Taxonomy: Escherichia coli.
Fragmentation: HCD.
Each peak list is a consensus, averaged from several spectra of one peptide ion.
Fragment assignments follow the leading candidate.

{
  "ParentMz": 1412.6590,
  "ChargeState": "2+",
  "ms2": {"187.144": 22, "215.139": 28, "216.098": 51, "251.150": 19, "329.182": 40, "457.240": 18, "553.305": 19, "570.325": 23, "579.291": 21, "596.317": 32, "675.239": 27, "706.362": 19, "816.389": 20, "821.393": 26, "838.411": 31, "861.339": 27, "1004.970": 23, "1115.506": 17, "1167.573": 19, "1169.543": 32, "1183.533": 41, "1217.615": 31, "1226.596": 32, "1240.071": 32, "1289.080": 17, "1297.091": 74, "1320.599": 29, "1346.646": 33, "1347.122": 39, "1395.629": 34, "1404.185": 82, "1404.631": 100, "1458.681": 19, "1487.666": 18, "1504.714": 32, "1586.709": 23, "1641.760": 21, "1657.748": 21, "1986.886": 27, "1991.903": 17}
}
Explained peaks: 1297.091 -> b24++ | 216.098 -> b2 | 1183.533 -> b11 | 329.182 -> b3 | 1346.646 -> b25++ | 1504.714 -> y14 | 1240.071 -> b23++ | 596.317 -> y5 | 838.411 -> y8 | 1320.599 -> b12 | 1986.886 -> b18 | 821.393 -> y15++ | 570.325 -> b6 | 1586.709 -> b14 | 1004.970 -> y18++ | 1657.748 -> b15 | 579.291 -> y5-NH3 | 1641.760 -> y15 | 816.389 -> b8 | 1167.573 -> y11 | 553.305 -> b6-NH3 | 251.150 -> internal HL | 1487.666 -> y14-NH3 | 457.240 -> b5 | 1991.903 -> y18-NH3
Call: TNLAGLMDGYFHHEASIEGGQHLNVN - 0.99
PTMs: none; Calculated mass: 2823.3035 Da; Bonds covered: 14 of 25; From protein: Formate acetyltransferase 1 (pflB, P09373); Position in protein: 684-709